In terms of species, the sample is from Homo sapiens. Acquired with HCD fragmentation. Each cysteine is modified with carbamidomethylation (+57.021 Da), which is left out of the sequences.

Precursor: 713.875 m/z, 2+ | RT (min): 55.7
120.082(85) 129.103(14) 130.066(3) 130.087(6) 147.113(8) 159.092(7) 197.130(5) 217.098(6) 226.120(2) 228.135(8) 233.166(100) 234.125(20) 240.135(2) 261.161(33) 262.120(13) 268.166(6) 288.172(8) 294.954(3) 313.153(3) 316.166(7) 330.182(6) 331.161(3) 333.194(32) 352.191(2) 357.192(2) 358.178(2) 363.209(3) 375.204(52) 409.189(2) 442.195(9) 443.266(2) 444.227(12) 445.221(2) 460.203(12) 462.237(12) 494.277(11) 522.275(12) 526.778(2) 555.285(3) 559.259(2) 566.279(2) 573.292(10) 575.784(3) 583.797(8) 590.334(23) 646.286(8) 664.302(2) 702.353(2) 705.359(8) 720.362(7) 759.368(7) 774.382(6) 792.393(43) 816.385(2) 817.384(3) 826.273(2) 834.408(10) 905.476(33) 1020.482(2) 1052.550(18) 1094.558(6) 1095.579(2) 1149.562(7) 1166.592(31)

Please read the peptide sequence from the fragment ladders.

The neutral mass of the precursor (m/z 713.875, 2+) is 1425.735 Da.

y series, reading in from the C-terminus, initial value water plus a proton (19.018):
y1 147.113: +128.095 = K
y2 333.194: +186.081 = W
y3 462.237: +129.043 = E
y4 590.334: +128.097 = K
y5 705.359: +115.025 = D
y6 792.393: +87.034 = S
y7 905.476: +113.083 = L/I
y8 1052.550: +147.074 = F
y9 1166.592: +114.042 = N
Between the last y ion and the whole peptide (MH+): 260.15 = maybe F + L/I; order not shown

Reading from the N-terminal end, the b series starts at a proton (1.007):
b2 261.161: +260.154 = maybe F + L/I; order not shown
b3 375.204: +114.043 = N
b4 522.275: +147.071 = F
b(n) 1094.558: +572.283 = a gap (residues unknown)
Beyond the last b ion, up to the whole peptide (MH+, less water): 314.17 = maybe K + W; order not shown

From these steps alone: [260.154]NFLSDKEWK. I and L are not distinguished.

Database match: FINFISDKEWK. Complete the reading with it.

260.154 Da is FI, whose residues add up to 260.152.
The whole peptide comes to 1425.729 Da, against 1425.735 measured.

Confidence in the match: 99%
Peak assignments: [(120.082, "imm(F)"), (129.103, "y1-H2O"), (130.087, "y1-NH3"), (147.113, "y1"), (159.092, "imm(W)"), (228.135, "internal IN"), (233.166, "a2"), (234.125, "internal NF-CO"), (261.161, "b2"), (262.120, "internal NF"), (313.153, "internal SDK-H2O"), (316.166, "y2-NH3"), (331.161, "internal SDK"), (333.194, "y2"), (357.192, "b3-H2O"), (358.178, "b3-NH3"), (375.204, "b3"), (444.227, "y3-H2O"), (460.203, "internal SDKE"), (462.237, "y3"), (494.277, "a4"), (522.275, "b4"), (526.778, "y8²⁺"), (583.797, "y9²⁺"), (590.334, "y4"), (705.359, "y5"), (774.382, "y6-H2O"), (792.393, "y6"), (905.476, "y7"), (1052.550, "y8"), (1094.558, "b9"), (1149.562, "y9-NH3"), (1166.592, "y9")]